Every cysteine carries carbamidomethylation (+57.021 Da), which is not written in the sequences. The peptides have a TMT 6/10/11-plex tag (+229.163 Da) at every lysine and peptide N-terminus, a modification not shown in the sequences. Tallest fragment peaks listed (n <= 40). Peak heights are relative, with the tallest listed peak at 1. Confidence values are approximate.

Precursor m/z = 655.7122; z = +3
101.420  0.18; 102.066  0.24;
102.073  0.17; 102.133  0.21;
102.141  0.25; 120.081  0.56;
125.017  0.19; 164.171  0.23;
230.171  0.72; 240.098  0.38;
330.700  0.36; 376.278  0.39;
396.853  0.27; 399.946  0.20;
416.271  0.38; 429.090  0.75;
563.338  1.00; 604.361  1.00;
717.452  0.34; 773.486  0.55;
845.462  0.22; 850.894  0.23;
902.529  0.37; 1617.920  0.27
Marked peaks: y1 +K at 376.28, y3 +NN at 604.36, y4 +I at 717.45, b2 +SV at 416.27, b3 +F at 563.34, b5 +PL at 773.49, b6 +E at 902.53, imm F at 120.08, whole tag at 230.17
Match: SVFPLEQAFINNK (confident)
Modified residues: only the fixed ones | Elemental formula: C86[13C]8H147N19[15N]2O24 | Precursor mass error: +0.5 ppm | Share of listed intensity explained: 56% | Bonds covered: 7 of 12 | Order not fixed by the main ion series: S1-V2, P4-L5, Q7-F9

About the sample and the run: Species sampled: Rattus norvegicus. The sample: strain: INS-1E; material: cell lysate; medium: Krebs-Ringer bicarbonate HEPES buffer; multiplexed conditions: high glucose 16.7 mM and low glucose 2.5 mM at 5, 30 and 60 min. Proteins were digested with trypsin. MS/MS acquired on LTQ Orbitrap Elite.